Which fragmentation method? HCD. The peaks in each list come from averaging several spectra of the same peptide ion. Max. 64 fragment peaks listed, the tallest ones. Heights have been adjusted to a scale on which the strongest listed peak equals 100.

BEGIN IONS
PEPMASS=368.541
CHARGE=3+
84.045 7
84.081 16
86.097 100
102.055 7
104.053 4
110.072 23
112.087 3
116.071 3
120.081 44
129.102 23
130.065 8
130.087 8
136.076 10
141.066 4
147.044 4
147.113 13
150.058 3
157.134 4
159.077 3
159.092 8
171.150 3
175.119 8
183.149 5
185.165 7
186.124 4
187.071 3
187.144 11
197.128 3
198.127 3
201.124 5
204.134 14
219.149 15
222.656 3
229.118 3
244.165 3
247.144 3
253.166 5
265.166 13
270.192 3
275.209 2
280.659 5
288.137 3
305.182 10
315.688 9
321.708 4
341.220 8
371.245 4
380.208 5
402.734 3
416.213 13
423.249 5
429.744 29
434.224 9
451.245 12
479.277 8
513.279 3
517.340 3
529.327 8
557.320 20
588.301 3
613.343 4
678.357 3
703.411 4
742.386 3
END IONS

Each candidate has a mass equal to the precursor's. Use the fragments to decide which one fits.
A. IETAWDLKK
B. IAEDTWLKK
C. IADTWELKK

C.

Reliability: secure
Fragment annotation:
84.045  imm. E-H2O
84.081  imm. K-NH3
86.097  imm. L/I
102.055  imm. E
129.102  y(1)-H2O
130.087  y(1)-NH3
147.113  y(1)
157.134  a(2)
159.092  imm. W
275.209  y(2)
402.734  y(6)^2+
451.245  y(7)-H2O^2+
517.340  y(4)
703.411  y(5)